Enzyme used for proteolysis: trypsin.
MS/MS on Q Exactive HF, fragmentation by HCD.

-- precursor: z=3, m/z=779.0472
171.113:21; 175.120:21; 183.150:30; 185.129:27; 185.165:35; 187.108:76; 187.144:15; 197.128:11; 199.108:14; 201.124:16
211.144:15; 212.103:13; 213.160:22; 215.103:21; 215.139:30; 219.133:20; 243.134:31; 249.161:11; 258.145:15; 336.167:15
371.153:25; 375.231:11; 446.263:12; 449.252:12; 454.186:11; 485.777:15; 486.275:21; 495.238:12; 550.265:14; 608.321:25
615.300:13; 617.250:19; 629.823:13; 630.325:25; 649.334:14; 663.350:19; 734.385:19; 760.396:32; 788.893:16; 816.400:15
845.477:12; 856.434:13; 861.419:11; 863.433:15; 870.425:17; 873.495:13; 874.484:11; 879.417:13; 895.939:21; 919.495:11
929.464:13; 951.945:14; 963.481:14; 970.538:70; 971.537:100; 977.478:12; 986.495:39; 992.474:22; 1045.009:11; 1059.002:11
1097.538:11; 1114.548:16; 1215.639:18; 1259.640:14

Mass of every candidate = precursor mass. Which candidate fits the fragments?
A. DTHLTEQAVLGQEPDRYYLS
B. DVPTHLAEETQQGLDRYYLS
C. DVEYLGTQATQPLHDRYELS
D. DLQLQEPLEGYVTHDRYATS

DVPTHLAEETQQGLDRYYLS, labeled B.

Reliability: confident, 99%
What each peak is: {"219.133": "y2", "816.400": "y6", "929.464": "y7", "986.495": "y8", "1114.548": "y9", "215.103": "b2", "550.265": "b5", "663.350": "b6", "734.385": "b7", "863.433": "b8", "992.474": "b9", "895.939": "b16^2", "977.478": "b17^2", "1059.002": "b18^2", "201.124": "y2-18", "1097.538": "y9-17", "187.108": "a2", "336.167": "int PTH", "449.252": "int PTHL", "649.334": "int PTHLAE"}